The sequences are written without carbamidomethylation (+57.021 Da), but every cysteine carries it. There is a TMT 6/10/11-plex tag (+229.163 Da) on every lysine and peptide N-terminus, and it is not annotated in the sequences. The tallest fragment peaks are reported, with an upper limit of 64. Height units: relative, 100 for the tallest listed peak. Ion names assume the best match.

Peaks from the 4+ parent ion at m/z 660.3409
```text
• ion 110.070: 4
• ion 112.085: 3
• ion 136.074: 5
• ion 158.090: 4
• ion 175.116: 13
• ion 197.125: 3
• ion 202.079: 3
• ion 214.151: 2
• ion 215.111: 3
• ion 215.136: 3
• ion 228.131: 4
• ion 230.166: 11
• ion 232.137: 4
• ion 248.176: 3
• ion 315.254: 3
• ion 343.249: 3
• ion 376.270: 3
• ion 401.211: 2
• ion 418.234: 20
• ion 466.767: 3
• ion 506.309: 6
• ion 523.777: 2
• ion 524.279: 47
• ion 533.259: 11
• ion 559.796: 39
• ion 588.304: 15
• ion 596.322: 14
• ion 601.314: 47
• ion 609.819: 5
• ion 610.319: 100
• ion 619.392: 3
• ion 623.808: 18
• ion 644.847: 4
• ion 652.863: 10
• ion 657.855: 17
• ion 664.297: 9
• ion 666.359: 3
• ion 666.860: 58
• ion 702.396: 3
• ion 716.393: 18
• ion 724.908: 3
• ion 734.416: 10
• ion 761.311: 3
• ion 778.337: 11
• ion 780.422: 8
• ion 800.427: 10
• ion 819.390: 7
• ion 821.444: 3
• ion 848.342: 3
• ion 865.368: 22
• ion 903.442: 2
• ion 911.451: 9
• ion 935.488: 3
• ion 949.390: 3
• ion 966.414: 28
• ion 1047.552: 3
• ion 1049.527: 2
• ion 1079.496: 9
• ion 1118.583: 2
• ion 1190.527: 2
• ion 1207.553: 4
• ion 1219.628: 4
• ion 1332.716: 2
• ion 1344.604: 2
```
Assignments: 175.116 (y1 +R), 232.137 (y2 +G), 418.234 (y4 +SV), 533.259 (y5 +D), 664.297 (y6 +M), 778.337 (y7 +N), 865.368 (y8 +S), 966.414 (y9 +T), 1079.496 (y10 +I), 1207.553 (y11 +Q), 466.767 (b4^2+), 1047.552 (b5 +D), 524.279 (b5^2+), 1118.583 (b6 +A), 559.796 (b6^2+), 1219.628 (b7 +T), 610.319 (b7^2+), 1332.716 (b8 +L), 666.860 (b8^2+), 716.393 (b9^2+ +V), 780.422 (b10^2+ +Q), 158.090 (y1-NH3), 215.111 (y2-NH3), 401.211 (y4-NH3), 761.311 (y7-NH3), 848.342 (y8-NH3), 949.390 (y9-NH3), 1190.527 (y11-NH3), 601.314 (b7-H2O^2+), 657.855 (b8-H2O^2+), 197.125 (internal-TL-H2O), 202.079 (internal-SN), 215.136 (internal-TL), 228.131 (internal-VQ), 112.085 (immonium R-NH3), 230.166 (intact tag)
Match: KACNDATLVQITSNMDSVGR
Confidence: 0.99
Other possibilities: nothing close
Molecular formula: C103[13C]8H190N30[15N]2O37S2
Precursor error: -10.4 ppm
Intensity explained: 77%
Bond coverage: 15 of 19
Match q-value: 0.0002
From protein: Guanine nucleotide-binding protein subunit beta-4 (Gnb4, P29387)
Measured neutral mass: 2637.334 Da
Order taken from the database: K1-N4, S17-V18
Looks chimeric with: IYIDSNNNPERFLR, charge 3, m/z 660.68; its peaks: 506.309 (b2), 619.392 (b3), 734.416 (b4), 821.444 (b5), 935.488 (b6), 1049.527 (b7)

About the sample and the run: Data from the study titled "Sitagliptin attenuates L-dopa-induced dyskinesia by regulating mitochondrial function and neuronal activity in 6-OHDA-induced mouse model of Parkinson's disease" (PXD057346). The sample originates from Mus musculus. Sample details: run type: fraction series; material: striatum; mixed conditions: vehicle + L-dopa and sitagliptin + L-dopa; fraction: fraction 07. The peptides result from digestion with trypsin. Mass spectrometer Orbitrap Exploris 240, fragmentation HCD.